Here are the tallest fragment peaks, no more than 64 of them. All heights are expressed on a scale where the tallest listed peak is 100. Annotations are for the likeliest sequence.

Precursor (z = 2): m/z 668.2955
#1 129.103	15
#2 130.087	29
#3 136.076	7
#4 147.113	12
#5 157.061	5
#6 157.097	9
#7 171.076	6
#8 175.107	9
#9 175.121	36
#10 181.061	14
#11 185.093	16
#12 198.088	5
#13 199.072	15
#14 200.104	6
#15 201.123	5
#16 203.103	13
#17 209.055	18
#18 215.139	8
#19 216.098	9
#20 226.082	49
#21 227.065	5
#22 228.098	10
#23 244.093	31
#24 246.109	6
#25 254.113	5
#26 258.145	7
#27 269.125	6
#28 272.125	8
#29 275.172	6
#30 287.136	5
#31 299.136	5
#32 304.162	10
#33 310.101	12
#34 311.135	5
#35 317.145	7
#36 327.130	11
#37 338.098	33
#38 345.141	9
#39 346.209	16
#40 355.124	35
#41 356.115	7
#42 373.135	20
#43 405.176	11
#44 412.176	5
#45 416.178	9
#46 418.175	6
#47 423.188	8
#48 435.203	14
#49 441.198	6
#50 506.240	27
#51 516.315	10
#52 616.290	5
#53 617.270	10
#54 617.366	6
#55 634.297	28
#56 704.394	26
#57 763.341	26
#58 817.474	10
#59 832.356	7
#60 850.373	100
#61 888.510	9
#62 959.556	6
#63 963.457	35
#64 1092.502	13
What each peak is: {"175.121": "y1", "304.162": "y2", "435.203": "y3", "506.240": "y4", "634.297": "y5", "763.341": "y6", "850.373": "y7", "963.457": "y8", "1092.502": "y9", "244.093": "b2", "373.135": "b3", "287.136": "y2-NH3", "418.175": "y3-NH3", "616.290": "y5-H2O", "617.270": "y5-NH3", "832.356": "y7-H2O", "226.082": "b2-H2O", "227.065": "b2-NH3", "355.124": "b3-H2O", "216.098": "a2", "345.141": "a3", "200.104": "internal QA", "201.123": "internal LS", "416.178": "internal SEQA"}
Call: ENELSEQAMER
Assignment confidence: near certain
Mods: none
Calculated mass: 1334.5772 Da
Matched intensity: 54%
Cleavages seen: 9 of 10
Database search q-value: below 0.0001
From protein: Guanosine-5'-triphosphate,3'-diphosphate pyrophosphatase (gppA, B4F1V2)
Residues: 49-59
Observed mass: 1334.576 Da
Order taken from the database: E1-N2
Probably co-isolated: TTSSAAISTGLAQK, charge 2, m/z 668.36; its peaks: y1 147.113, b2 203.103, y2 275.172, y3 346.209, y5 516.315, y6 617.366, y7 704.394, y8 817.474, y9 888.510, y10 959.556

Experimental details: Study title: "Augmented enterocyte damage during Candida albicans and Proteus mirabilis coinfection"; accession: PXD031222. Species listed for the study: Candida albicans and Proteus mirabilis HI4320. Sample conditions: strain: HI4320; medium: KBM cell culture medium; treatment: none (unconditioned medium); time: 5 h. Enzyme: trypsin. The instrument was Q Exactive HF.